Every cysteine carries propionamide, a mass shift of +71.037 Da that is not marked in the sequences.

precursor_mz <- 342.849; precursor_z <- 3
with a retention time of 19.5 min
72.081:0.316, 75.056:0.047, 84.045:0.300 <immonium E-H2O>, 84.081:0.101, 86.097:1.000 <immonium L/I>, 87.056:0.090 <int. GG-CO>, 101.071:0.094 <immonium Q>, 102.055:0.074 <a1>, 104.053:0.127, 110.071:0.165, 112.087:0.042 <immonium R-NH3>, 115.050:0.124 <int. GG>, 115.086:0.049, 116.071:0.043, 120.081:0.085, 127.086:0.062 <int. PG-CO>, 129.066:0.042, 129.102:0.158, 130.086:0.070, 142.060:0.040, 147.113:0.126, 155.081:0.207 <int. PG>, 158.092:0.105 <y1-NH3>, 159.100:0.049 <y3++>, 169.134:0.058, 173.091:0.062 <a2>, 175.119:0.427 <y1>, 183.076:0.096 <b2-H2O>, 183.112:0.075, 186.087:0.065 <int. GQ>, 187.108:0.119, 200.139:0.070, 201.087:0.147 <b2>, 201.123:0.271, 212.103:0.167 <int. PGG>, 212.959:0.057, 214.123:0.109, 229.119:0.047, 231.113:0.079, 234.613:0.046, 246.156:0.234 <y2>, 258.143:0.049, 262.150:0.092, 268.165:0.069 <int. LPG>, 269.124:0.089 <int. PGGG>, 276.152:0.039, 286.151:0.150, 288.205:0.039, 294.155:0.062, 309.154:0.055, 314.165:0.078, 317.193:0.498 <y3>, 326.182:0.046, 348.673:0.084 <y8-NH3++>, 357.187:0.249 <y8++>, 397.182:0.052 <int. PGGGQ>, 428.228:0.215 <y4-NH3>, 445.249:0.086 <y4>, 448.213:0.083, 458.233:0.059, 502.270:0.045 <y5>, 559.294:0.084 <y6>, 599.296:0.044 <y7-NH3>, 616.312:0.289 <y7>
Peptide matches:
* EALPGGGQAAR (0.99)
Elemental formula: C42H71N15O15
Monoisotopic mass: 1025.5254 Da
Share of listed intensity explained: 63%
Bond coverage: 9 of 10
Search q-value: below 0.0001
Organism: Bos taurus
Precursor neutral mass: 1025.525 Da
Residues whose order the peaks leave open: E1-A2

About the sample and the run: Species sampled: Bos taurus. Digestion protease: trypsin. MS/MS acquired on Q Exactive HF.